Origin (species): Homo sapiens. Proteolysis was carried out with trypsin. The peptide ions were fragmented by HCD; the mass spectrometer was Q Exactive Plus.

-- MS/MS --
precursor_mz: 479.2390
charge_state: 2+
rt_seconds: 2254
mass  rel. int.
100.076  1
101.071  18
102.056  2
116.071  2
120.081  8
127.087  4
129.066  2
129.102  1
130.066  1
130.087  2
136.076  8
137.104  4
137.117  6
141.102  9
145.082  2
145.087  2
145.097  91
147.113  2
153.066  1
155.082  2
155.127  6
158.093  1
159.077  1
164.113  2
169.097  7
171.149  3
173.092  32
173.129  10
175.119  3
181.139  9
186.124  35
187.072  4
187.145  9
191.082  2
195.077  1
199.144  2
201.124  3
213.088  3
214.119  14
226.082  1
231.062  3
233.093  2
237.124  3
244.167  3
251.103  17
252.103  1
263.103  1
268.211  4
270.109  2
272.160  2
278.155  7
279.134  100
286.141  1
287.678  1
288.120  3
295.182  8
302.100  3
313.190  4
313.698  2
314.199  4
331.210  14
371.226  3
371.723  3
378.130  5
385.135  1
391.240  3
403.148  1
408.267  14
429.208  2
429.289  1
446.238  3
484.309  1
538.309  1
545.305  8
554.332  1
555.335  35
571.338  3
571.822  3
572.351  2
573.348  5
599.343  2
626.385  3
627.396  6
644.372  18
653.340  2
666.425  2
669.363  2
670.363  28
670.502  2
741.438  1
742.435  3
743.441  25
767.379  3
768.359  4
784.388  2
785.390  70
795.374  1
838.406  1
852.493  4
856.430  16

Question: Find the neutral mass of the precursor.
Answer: 956.463 Da, found by subtracting 1.00728 from the m/z and multiplying the difference by 2.

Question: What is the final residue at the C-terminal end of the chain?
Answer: R = arginine.

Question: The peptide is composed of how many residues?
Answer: It has 8 residues.

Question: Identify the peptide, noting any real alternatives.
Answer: TADDFLNR[Label:13C(6)], probability 0.99

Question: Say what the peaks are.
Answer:
* 181.139 = y1
* 295.182 = y2
* 408.267 = y3
* 555.335 = y4
* 670.363 = y5
* 785.390 = y6
* 856.430 = y7
* 173.092 = b2
* 288.120 = b3
* 403.148 = b4
* 164.113 = y1-NH3
* 278.155 = y2-NH3
* 391.240 = y3-NH3
* 538.309 = y4-NH3
* 653.340 = y5-NH3
* 767.379 = y6-H2O
* 768.359 = y6-NH3
* 155.082 = b2-H2O
* 270.109 = b3-H2O
* 385.135 = b4-H2O
* 145.097 = a2
* 159.077 = int AD-CO
* 187.072 = int AD
* 231.062 = int DD
* 263.103 = int DF
* 302.100 = int ADD
* 378.130 = int DDF
* 120.081 = imm. F

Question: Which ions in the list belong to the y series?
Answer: y1, y2, y3, y4, y5, y6 and y7.

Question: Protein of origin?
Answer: Cyclin-H (CCNH, P51946), residues 190 to 197.